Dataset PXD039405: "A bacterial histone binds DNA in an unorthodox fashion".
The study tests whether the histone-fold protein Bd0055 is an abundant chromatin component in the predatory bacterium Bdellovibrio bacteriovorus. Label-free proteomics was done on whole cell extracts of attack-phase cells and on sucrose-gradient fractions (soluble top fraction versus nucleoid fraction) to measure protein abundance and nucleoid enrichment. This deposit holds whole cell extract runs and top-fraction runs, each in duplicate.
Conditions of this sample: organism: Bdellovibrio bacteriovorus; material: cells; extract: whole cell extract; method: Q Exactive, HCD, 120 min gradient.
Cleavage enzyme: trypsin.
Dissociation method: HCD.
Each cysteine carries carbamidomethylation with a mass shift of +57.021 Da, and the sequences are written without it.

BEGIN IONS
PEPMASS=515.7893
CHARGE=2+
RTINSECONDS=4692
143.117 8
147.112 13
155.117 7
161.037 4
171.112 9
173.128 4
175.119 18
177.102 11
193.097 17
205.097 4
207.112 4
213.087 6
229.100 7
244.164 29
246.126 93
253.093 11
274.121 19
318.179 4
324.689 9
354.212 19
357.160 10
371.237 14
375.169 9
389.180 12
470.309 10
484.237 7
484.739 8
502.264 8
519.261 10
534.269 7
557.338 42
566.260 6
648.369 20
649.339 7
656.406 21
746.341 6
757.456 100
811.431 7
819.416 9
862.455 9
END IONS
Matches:
* CITVSVPVR | 99%
PTMs: only the fixed ones
Molecular formula: C44H79N13O13S
Calculated mass: 1029.5641 Da
Precursor mass error: -0.1 ppm
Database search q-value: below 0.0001
Organism: Bdellovibrio bacteriovorus
Observed mass: 1029.564 Da
Residues the ladder does not order: C1-I2, P7-V8
Assignments: 757.456 y7 | 246.126 a2 | 557.338 y5 | 656.406 y6 | 354.212 y3-NH3 | 274.121 b2 | 175.119 y1 | 371.237 y3 | 357.160 b3-H2O | 470.309 y4 | 375.169 b3